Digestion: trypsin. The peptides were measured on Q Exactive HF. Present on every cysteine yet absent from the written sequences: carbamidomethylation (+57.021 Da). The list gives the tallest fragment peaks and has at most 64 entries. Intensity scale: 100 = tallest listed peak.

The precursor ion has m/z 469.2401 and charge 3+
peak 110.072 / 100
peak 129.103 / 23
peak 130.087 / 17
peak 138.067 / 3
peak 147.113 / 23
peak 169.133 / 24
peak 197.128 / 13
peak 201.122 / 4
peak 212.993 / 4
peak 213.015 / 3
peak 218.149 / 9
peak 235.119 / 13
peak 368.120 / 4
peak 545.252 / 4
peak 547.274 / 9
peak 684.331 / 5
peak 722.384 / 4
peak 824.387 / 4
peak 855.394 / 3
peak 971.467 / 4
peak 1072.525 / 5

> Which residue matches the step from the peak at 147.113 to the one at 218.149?
The peaks are 71.036 apart, matching alanine (A) with residue mass 71.037.

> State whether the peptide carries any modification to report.
No, none.

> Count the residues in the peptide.
The peptide is 13 residues long.

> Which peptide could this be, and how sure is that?
- HPVTTSVHDDVAK: 0.99

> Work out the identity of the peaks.
H immonium at 110.07, y1-H2O at 129.10, y1-NH3 at 130.09, y1 at 147.11, int PV-CO at 169.13, int PV at 197.13, y2-NH3 at 201.12, y2 at 218.15, b2 at 235.12, int HDD at 368.12, b10++ at 545.25, y5 at 547.27, y6 at 684.33, b7 at 722.38, y10 at 1072.53

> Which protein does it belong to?
Coenzyme A biosynthesis bifunctional protein CoaBC (coaBC, A0AAD3X4M1, Microbacterium maritypicum), residues 60 to 72.

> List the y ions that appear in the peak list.
y1, y2, y5, y6 and y10.

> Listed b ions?
b2, b7 and b10.